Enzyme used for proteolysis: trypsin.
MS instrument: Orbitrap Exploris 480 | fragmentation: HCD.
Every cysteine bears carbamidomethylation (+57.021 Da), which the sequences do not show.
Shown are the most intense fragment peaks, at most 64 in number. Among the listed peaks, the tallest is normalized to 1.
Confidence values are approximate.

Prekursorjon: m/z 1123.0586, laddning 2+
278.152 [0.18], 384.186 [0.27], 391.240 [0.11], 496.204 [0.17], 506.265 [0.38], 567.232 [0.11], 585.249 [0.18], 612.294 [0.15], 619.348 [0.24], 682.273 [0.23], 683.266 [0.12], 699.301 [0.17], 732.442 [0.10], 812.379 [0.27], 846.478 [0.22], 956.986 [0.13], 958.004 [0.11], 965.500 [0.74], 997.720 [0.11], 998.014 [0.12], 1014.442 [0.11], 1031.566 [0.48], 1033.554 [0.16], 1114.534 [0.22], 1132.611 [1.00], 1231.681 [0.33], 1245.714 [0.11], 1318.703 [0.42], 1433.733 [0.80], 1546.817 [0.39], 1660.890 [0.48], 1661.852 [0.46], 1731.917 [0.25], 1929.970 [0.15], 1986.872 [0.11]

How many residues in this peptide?
21 residues long.

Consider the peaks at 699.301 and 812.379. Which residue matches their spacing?
Between the peaks lies a gap of 113.078, matching leucine or isoleucine (L/I), for which the residue mass is 113.084.

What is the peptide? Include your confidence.
  ADEPTANLDSVTGQNIIDLMK, probability 99%

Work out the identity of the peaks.
278.15 = y_2, 384.19 = int. PTAN, 391.24 = y_3, 496.20 = b_5-H2O, 506.27 = y_4, 567.23 = b_6-H2O, 585.25 = b_6, 619.35 = y_5, 682.27 = b_7-NH3, 699.30 = b_7, 732.44 = y_6, 812.38 = b_8, 846.48 = y_7, 956.99 = y_18-NH3++, 965.50 = y_18++, 1014.44 = b_10, 1031.57 = y_9, 1114.53 = prec-NH3++, 1132.61 = y_10, 1231.68 = y_11, 1318.70 = y_12, 1433.73 = y_13, 1546.82 = y_14, 1660.89 = y_15, 1731.92 = y_16, 1929.97 = y_18

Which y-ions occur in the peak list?
y2, y3, y4, y5, y6, y7, y9, y10, y11, y12, y13, y14, y15, y16 and y18.

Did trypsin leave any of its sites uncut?
No missed sites.

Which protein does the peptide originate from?
ABC transporter, ATP-binding protein (MXAN_2430, Q1D9M3), residues 175 to 195.